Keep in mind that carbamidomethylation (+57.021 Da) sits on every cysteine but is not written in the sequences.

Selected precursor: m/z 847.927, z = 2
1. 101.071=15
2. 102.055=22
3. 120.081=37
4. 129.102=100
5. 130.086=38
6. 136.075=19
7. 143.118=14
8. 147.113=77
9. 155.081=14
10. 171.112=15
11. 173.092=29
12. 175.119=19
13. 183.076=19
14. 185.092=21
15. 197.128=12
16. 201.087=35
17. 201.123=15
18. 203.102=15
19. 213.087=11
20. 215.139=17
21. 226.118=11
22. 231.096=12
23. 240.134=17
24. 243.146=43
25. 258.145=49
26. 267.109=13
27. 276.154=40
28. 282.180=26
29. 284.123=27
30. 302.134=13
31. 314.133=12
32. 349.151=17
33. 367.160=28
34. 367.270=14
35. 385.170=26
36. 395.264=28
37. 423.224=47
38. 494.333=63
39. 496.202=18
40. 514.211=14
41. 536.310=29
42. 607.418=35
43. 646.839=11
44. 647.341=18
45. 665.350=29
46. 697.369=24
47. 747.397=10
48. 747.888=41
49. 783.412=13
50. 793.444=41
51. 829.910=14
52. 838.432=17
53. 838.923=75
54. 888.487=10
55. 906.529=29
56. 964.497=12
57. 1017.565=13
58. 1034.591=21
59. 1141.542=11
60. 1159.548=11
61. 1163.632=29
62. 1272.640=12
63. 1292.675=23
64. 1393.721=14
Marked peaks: 147.113: y1, 276.154: y2, 423.224: y3, 536.310: y4, 665.350: y5, 793.444: y6, 906.529: y7, 1034.591: y8, 1163.632: y9, 1292.675: y10, 646.839: y10++, 1393.721: y11, 697.369: y11++, 747.888: y12++, 783.412: y13++, 201.087: b2, 302.134: b3, 1159.548: b10, 1272.640: b11, 129.102: y1-H2O, 130.086: y1-NH3, 258.145: y2-H2O, 647.341: y5-H2O, 1017.565: y8-NH3, 183.076: b2-H2O, 284.123: b3-H2O, 385.170: b4-H2O, 514.211: b5-H2O, 1141.542: b10-H2O, 102.055: a1, 173.092: a2, 838.923: parent-H2O++, 185.092: internal-TT-H2O, 203.102: internal-TT, 213.087: internal-TE-H2O, 231.096: internal-TE, 101.071: Q immonium, 120.081: F immonium
Best hit: EATTEQ[Deamidated]QLKELFEK, probability 98%
Calculated monoisotopic mass: 1693.8410 Da
Bond coverage: 13 of 13
Source protein: Betaine--homocysteine S-methyltransferase 1 (BHMT, Q93088)
Position in protein: 387-400
Order taken from the database: none

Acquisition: The sample was sourced from Homo sapiens. The proteins underwent trypsin digestion. Frag. method: HCD.